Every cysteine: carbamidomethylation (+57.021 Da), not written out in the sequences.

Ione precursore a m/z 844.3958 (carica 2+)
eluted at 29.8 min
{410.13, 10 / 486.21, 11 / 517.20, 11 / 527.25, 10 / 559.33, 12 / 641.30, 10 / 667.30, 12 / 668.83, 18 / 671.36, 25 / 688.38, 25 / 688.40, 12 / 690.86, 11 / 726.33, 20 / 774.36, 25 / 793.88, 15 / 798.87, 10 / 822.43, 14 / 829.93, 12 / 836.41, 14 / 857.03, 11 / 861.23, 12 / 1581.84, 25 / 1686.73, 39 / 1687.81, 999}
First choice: VHDEWFADEERVR
Confidence in the match: probable, 90%
Runners-up: none
Mods: none | Molecular formula: C74H106N22O24 | Precursor error: +1.2 ppm | Backbone bonds with an ion: 5 of 12 | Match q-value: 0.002 | Order taken from the database: V1-H2, E4-W5, F6-D8, E10-R13
Identified fragments: 559.33 y4, 667.30 b5, 668.83 y10 2+, 671.36 y5-NH3, 688.38 y5, 726.33 y11 2+

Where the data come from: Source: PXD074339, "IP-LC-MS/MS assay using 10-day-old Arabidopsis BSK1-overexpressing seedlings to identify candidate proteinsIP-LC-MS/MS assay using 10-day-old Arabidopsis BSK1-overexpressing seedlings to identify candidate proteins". The biological material was derived from Arabidopsis thaliana. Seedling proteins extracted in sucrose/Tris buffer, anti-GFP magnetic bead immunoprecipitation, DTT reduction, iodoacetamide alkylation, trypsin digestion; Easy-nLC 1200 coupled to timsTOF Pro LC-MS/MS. Sample conditions: material: seedlings; time: 10 days; extract: anti-GFP immunoprecipitation. Digestion protease: trypsin. Which instrument and fragmentation? timsTOF Pro and CID.